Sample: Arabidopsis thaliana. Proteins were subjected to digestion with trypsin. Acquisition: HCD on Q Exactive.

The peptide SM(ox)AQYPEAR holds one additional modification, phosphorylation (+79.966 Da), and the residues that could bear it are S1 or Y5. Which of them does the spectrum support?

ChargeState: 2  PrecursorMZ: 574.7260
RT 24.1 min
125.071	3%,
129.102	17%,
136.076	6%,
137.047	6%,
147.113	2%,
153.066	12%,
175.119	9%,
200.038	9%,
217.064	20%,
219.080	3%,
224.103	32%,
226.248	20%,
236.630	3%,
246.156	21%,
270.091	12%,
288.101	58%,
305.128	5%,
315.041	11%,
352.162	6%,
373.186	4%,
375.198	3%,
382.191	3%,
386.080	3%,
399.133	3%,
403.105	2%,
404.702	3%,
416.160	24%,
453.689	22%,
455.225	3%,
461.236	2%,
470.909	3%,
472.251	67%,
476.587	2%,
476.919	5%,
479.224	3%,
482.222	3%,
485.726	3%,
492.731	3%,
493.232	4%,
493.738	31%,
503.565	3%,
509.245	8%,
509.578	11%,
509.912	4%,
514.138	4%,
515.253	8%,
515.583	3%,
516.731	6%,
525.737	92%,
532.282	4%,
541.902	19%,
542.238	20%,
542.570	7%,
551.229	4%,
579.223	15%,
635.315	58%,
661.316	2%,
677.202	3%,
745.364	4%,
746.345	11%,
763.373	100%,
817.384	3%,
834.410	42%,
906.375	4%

S1 is the modified position, so the peptide reads S(ph)M(ox)AQYPEAR. Modification at S1 explains y5 at 635.315, y6 at 763.373 and y7 at 834.410; modification at Y5 does not.

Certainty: 99%
Peaks accounted for:
136.08,Imm-Y
175.12,y1
217.06,b2-H3PO4
219.08,int(M(ox)A)
236.63,y4++
246.16,y2
288.10,b3-H3PO4
315.04,b2
373.19,y6-H2O++
375.20,y3
382.19,y6++
386.08,b3
416.16,b4-H3PO4
455.23,y4-NH3
472.25,y4
482.22,y8-H2O++
514.14,b4
525.74,p-H3PO4++
579.22,b5-H3PO4
635.32,y5
677.20,b5
745.36,y6-H2O
746.35,y6-NH3
763.37,y6
817.38,y7-NH3
834.41,y7